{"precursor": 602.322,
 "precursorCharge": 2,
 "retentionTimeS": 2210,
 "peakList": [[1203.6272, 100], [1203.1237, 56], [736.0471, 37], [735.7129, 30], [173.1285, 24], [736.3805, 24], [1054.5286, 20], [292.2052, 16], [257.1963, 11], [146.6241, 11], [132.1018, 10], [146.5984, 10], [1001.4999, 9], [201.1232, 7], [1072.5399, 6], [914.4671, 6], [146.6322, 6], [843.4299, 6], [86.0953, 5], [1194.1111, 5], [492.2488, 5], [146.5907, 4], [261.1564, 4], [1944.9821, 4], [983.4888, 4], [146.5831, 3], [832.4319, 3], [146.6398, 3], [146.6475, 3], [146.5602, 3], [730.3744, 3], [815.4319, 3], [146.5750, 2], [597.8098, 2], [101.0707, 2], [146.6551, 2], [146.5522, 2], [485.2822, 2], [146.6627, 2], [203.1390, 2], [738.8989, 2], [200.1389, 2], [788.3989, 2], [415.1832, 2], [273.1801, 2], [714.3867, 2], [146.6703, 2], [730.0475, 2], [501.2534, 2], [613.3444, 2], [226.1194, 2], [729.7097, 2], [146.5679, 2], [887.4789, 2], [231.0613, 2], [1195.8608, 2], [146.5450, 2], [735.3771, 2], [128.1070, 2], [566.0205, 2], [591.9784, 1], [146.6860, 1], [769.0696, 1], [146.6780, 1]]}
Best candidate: RLSQQTEASAL
Probability correct: 99%
Other candidates: none
Calculated monoisotopic mass: 1202.6255 Da | Source protein: RNA-binding protein 39 (RBM39, Q14498) | Position in protein: 402-412
Identified fragments:
  132.10 y1+
  203.14 y2+
  485.28 b4+
  613.34 b5+
  714.39 b6+
  843.43 b7+
  914.47 b8+
  1001.50 b9+
  501.25 b9++
  1072.54 b10+
  983.49 b9-H2O+
  492.25 b9-H2O++
  1054.53 b10-H2O+
  815.43 a7+
  1203.63 p+
  86.10 imm L/I
  101.07 imm Q

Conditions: Sample organism: Homo sapiens. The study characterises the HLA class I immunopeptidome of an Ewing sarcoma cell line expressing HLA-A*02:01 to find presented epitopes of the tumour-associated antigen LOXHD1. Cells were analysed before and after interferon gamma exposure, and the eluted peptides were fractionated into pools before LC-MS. No protease was added before measurement. Note that the instrument was Orbitrap Fusion.